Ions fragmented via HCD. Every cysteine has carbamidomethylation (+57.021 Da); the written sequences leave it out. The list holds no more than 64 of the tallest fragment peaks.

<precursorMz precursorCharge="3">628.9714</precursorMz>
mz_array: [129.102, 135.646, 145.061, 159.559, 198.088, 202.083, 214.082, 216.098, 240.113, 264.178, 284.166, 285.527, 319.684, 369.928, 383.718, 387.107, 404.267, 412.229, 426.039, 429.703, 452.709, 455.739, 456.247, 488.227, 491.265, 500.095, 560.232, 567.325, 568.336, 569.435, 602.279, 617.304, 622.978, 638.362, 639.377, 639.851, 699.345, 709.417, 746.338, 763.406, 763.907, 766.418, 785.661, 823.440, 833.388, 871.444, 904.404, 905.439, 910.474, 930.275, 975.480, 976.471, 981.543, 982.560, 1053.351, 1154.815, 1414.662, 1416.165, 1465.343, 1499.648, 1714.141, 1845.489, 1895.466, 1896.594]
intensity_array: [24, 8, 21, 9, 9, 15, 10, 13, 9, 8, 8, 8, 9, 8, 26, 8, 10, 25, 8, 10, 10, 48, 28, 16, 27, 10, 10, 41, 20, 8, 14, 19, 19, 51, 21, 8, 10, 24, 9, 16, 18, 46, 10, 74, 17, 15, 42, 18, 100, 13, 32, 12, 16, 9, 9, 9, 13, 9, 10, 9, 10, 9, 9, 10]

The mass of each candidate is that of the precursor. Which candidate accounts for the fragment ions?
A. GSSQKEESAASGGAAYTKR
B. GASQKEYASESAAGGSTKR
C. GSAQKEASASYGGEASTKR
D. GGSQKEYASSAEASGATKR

Result: A, GSSQKEESAASGGAAYTKR. Matched b and y ion counts: 18 for A, 2 for B, 3 for C and 2 for D.

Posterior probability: 99%
Fragment matches:
b2	145.06
int(SQ-H2O)	198.09
int(SGG)	202.08
b3-H2O	214.08
int(SQ)	216.10
y4++	284.17
y5++	319.68
y7++	383.72
y3	404.27
y8++	412.23
b9++	452.71
y9++	455.74
b10++	488.23
y10++	491.27
y4	567.33
prec-H2O+++	622.98
y5	638.36
y14++	699.35
b7	746.34
y7	766.42
y8	823.44
b9	904.40
y18-H2O++	905.44
y9	910.47